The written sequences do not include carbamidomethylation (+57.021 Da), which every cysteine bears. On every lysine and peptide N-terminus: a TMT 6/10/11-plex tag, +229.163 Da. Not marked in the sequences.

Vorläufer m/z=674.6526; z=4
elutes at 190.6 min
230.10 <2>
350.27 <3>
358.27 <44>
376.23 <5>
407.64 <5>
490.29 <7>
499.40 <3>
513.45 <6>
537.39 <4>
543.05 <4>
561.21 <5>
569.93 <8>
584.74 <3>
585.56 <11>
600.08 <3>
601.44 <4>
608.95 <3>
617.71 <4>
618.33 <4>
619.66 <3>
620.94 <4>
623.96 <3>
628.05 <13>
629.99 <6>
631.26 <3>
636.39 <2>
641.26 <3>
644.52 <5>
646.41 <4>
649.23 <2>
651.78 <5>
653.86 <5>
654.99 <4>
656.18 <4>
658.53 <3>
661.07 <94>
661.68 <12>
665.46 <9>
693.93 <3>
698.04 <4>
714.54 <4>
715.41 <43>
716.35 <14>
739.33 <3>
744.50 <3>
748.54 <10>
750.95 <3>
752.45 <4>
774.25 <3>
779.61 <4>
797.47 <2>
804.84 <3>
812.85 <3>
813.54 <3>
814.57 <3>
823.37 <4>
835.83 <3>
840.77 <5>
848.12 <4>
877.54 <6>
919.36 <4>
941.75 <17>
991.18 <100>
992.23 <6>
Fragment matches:
ion	m/z
y1-H2O or y4²⁺	358.27
y1	376.23
y2	490.29
b8²⁺	569.93
y3	618.33
y4	715.41
y4 13C	716.35
b9²⁺	748.54
y9²⁺	779.61
y5	814.57
b12²⁺	941.75
b13²⁺	991.18
Interpretation: DQLIVNLLKEEQVPQNK - 0.99
Chemical formula: C112[13C]12H210N27[15N]3O35
Monoisotopic mass: 2694.5889 Da
Precursor error: -2.8 ppm
Bonds covered: 7 of 16
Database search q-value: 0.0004
Measured neutral mass: 2694.581 Da
Order taken from the database: D1-L8, E10-Q12

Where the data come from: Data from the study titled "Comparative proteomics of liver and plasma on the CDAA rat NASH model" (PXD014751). The origin of the sample is Rattus norvegicus. Experimental condition: strain: Han Wistar (RjHan:WI); time: 12 weeks on diet; diet: CDAA and CSAA animals mixed in one TMT plex. The proteins underwent trypsin digestion. Acquisition: CID on Orbitrap Fusion Lumos. Fragment m/z values are accurate only to about 0.5.